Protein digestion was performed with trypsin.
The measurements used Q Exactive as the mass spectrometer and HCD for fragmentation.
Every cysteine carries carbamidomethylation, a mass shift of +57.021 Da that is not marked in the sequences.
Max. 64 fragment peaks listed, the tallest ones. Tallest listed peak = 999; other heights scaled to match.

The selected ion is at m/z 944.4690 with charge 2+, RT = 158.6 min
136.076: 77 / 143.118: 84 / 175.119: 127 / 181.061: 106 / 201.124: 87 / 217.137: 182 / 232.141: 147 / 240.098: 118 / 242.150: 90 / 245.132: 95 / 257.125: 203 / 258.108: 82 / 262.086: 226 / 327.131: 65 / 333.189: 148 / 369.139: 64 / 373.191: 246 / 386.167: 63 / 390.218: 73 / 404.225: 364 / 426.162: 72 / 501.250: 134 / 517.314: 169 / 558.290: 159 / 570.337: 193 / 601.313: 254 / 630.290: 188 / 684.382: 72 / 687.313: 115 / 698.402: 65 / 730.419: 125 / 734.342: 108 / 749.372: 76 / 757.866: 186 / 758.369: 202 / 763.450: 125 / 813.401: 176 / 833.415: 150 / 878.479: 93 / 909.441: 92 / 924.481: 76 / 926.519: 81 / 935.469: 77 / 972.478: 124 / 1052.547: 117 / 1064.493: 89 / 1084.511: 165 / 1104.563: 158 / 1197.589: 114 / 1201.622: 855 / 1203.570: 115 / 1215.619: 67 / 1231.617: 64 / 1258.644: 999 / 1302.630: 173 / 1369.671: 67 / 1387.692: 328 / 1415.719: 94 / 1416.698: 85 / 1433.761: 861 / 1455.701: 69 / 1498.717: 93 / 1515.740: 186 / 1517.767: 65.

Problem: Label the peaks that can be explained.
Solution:
175.119 → y1 +R
232.141 → y2 +G
333.189 → y3 +T
404.225 → y4 +A
517.314 → y5 +I
763.450 → y7 +FV
878.479 → y8 +D
1104.563 → y10 +PE
1201.622 → y11 +P
601.313 → y11++
1258.644 → y12 +G
1387.692 → y13 +E
1515.740 → y14 +Q
758.369 → y14++
245.132 → b2 +ML
373.191 → b3 +Q
501.250 → b4 +Q
630.290 → b5 +E
687.313 → b6 +G
1369.671 → y13-H2O
1498.717 → y14-NH3
749.372 → y14-H2O++
813.401 → y15-H2O++
217.137 → a2
935.469 → prec-H2O++
240.098 → internal QE-H2O
242.150 → internal LQ
257.125 → internal QQ
258.108 → internal QE
386.167 → internal QQE

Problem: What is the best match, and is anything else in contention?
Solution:
1. MLQQEGPPEDFVIATGR [almost certain]

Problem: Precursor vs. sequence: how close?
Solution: Calculated m/z: 944.4671; error: +2.0 ppm.

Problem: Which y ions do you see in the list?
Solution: y1, y2, y3, y4, y5, y7, y8, y10, y11, y12, y13 and y14.

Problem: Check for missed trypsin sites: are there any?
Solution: No missed sites.